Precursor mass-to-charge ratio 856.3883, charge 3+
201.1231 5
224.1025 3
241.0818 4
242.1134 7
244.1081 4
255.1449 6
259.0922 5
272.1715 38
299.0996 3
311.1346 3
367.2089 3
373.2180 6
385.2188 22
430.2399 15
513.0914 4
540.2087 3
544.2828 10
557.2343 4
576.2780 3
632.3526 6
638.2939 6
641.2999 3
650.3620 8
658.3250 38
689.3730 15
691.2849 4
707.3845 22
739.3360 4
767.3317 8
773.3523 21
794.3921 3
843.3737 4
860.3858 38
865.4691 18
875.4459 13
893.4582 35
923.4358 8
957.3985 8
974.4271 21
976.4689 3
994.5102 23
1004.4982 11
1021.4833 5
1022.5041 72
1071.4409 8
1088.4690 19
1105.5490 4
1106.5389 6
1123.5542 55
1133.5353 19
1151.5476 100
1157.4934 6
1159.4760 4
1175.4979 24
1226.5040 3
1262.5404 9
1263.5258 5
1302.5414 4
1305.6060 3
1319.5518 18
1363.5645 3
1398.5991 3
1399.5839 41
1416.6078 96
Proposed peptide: EVRPPAGWEEPGSSNNSDNNGTPR
Match confidence: secure, 99%
Modifications: none
Formula: C105H159N35O41
Theoretical neutral mass: 2566.1433 Da
Precursor error: -0.1 ppm
Bonds covered: 18 of 23
Assigned peaks:
m/z 1151.55: b10
m/z 1416.61: y14
m/z 1022.50: b9
m/z 1123.55: a10
m/z 1399.58: y14-NH3
m/z 272.17: y2
m/z 860.39: y8
m/z 658.33: y6
m/z 893.46: b8
m/z 1175.50: y11
m/z 994.51: a9
m/z 707.38: b7
m/z 385.22: b3
m/z 773.35: y7
m/z 974.43: y9
m/z 1133.54: b10-H2O
m/z 1088.47: y10
m/z 1319.55: y13
m/z 865.47: a8
m/z 430.24: y4
m/z 689.37: b7-H2O
m/z 875.45: b8-H2O
m/z 1004.50: b9-H2O
m/z 544.28: y5
m/z 1262.54: y12
m/z 957.40: y9-NH3
m/z 650.36: b6
m/z 1071.44: y10-NH3
m/z 242.11: PGS internal
m/z 255.14: y2-NH3
m/z 638.29: PPAGWE internal
m/z 632.35: b6-H2O
m/z 1157.49: y11-H2O
m/z 373.22: y3
m/z 201.12: a2
m/z 259.09: EE internal
m/z 244.11: GW internal
m/z 241.08: EE-H2O internal
m/z 557.23: PGSSNN internal
m/z 576.28: b10 2+
m/z 1398.60: y14-H2O
m/z 367.21: b3-H2O
m/z 224.10: PGS-H2O internal
m/z 641.30: y6-NH3

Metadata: Runs appear to be phosphoproteomic analyses (HAMMOC phosphopeptide enrichment) of Klebsiella pneumoniae and a magA-related sample. Phosphopeptide enrichment by HAMMOC; proteomics LC-MS/MS processed with MaxQuant. Digestion of the proteins employed trypsin.